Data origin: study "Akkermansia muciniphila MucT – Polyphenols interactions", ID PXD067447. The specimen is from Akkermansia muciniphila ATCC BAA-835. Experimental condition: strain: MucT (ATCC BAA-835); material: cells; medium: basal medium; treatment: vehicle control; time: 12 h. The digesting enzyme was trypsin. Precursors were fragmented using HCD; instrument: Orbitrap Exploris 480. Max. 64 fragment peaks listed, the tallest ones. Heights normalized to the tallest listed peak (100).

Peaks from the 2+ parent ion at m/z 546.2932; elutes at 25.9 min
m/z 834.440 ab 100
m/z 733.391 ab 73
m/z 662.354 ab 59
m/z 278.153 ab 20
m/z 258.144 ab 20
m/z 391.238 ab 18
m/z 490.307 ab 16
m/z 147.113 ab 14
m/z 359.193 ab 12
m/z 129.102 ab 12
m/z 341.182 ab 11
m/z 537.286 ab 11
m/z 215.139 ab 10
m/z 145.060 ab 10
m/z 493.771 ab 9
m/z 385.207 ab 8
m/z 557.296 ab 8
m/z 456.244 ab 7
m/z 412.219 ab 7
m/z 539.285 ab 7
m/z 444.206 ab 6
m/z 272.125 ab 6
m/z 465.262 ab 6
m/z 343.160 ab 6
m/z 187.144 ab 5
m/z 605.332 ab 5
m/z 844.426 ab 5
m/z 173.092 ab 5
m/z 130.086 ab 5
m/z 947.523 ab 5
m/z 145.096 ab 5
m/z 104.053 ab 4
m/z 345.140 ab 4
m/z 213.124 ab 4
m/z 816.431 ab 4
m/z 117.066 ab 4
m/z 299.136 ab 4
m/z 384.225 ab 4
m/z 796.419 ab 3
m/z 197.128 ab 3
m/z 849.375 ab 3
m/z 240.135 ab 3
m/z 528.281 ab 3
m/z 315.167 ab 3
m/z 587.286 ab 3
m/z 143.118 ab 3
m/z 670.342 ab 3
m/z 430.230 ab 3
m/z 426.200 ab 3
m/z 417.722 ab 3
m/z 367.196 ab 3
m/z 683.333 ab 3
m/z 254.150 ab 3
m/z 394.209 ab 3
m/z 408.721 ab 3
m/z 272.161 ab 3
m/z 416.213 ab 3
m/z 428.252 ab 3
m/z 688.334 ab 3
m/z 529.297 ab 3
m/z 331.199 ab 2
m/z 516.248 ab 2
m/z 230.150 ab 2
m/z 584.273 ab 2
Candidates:
* SGLTAGDVLMK: 99%
Modifications: none
Formula: C46H82N12O16S
Calculated mass: 1090.5692 Da
Share of listed intensity explained: 86%
Backbone bonds with an ion: 9 of 10
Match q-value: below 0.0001
Source protein: PDZ/DHR/GLGF domain protein (Amuc_0175, B2ULX5)
Residues: 202-212
Neutral mass: 1090.572 Da
Ion assignments:
  834.440 y8
  733.391 y7
  662.354 y6
  278.153 y2
  258.144 b3
  391.238 y3
  490.307 y4
  147.113 y1
  359.193 b4
  129.102 y1-H2O
  341.182 b4-H2O
  537.286 precursor-H2O++
  215.139 int(LT)
  145.060 b2
  493.771 y10-H2O++
  385.207 int(GDVL)
  412.219 b5-H2O
  272.125 int(GDV)
  465.262 y9-H2O++
  343.160 int(AGDV)
  187.144 int(LT-CO)
  605.332 y5
  173.092 int(TA)
  130.086 y1-NH3
  947.523 y9
  145.096 int(TA-CO)
  104.053 imm. M
  345.140 int(TAGD)
  816.431 y8-H2O
  117.066 a2
  796.419 b9-H2O
  197.128 int(LT-H2O)
  240.135 b3-H2O
  430.230 b5
  417.722 y8++
  367.196 y7++
  683.333 b8-H2O
  254.150 int(GLT-H2O)
  408.721 y8-H2O++
  272.161 int(GLT)
  331.199 a4
  230.150 a3
  584.273 b7-H2O